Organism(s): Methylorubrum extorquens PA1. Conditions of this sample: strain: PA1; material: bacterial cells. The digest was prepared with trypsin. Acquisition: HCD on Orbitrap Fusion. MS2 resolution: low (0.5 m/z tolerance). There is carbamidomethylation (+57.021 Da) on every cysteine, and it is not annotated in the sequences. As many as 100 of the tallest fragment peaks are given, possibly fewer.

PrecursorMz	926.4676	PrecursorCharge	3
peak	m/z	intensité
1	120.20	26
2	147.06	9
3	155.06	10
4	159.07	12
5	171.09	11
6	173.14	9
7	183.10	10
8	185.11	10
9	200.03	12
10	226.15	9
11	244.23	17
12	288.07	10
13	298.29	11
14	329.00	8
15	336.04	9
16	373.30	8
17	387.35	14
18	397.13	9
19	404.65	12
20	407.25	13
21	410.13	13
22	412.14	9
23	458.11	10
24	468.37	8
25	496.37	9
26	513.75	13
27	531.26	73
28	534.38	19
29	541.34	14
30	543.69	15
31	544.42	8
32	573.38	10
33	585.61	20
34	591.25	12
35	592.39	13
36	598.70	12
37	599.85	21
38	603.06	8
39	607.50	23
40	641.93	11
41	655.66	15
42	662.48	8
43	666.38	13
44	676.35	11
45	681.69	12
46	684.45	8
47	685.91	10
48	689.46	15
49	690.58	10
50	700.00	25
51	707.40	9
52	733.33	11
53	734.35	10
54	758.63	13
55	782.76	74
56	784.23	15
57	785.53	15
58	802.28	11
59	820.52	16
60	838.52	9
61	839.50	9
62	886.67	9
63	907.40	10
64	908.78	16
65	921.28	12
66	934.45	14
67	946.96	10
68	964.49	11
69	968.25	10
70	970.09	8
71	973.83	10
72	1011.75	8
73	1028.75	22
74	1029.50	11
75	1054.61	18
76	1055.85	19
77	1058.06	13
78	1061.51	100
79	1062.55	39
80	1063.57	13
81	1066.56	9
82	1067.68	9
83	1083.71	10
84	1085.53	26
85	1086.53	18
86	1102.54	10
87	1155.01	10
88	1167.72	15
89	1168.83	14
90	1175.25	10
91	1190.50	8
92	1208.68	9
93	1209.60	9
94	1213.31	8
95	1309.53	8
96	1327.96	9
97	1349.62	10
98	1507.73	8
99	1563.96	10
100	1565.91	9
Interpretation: LALNTDGTLEGLQAATFPGSSETVQEK
How sure: very high, 99%
Runners-up: -
Modifications: none; Molecular formula: C119H193N31O45; Monoisotopic mass: 2776.3767 Da; Precursor error: +1.5 ppm; Cleavages seen: 13 of 26; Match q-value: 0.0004; Neutral mass: 2776.381 Da
Peak assignments: 120.20 = immonium F, 147.06 = y1, 185.11 = b2, 298.29 = b3, 412.14 = b4, 496.37 = b5-NH3, 531.26 = y10^2, 733.33 = y6, 785.53 = b16^2, 820.52 = y7, 907.40 = y8, 964.49 = y9, 1028.75 = b10, 1061.51 = y10, 1062.55 = y10+i, 1085.53 = b11, 1086.53 = b11+i, 1190.50 = y11-H2O, 1208.68 = y11, 1309.53 = y12